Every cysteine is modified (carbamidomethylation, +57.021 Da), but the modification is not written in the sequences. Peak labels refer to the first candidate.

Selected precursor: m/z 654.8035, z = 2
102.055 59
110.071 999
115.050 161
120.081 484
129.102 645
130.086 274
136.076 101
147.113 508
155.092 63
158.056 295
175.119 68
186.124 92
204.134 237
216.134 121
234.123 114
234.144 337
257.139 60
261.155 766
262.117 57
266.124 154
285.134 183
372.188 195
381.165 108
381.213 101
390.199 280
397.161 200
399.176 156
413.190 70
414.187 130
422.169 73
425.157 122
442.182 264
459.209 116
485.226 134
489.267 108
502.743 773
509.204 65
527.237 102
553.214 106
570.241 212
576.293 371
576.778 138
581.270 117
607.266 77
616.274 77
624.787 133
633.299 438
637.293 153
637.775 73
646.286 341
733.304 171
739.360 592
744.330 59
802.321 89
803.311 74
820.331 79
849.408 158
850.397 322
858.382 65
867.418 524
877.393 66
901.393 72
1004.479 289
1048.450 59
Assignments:
110.07: imm(H)
502.74: y9++
261.16: y3+
129.10: y1-H2O+
739.36: y7+
867.42: y8+
147.11: y1+
120.08: imm(F)
576.29: y6+
646.29: p-NH3++
850.40: y8-NH3+
158.06: b1+
1004.48: y9+
390.20: y4+
130.09: y1-NH3+
442.18: b3+
204.13: y2+
570.24: b4+
372.19: y4-H2O+
285.13: int. FH
733.30: b5+
115.05: int. GG
849.41: y8-H2O+
266.12: int. HQ
414.19: a3+
425.16: b3-NH3+
489.27: y5+
553.21: b4-NH3+
136.08: imm(Y)
186.12: y2-H2O+
802.32: b6-H2O+
820.33: b6+
803.31: b6-NH3+
901.39: b7-H2O+
413.19: int. FHQ
257.14: int. FH-CO
102.06: imm(E)
1048.45: b8+
ID: (carb)-NFHQYSVEGGK
Confidence: secure
Modified residues: carbamylation on the N-terminus
Chemical formula: C57H81N17O19
Explained intensity: 76%
Cleavages seen: 10 of 10
Species: Homo sapiens
Observed mass: 1307.592 Da

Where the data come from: The sample is from Homo sapiens. Recorded for this sample: material: cell line; strain: SNU119. The proteins had been digested by trypsin. Fragmentation method: HCD.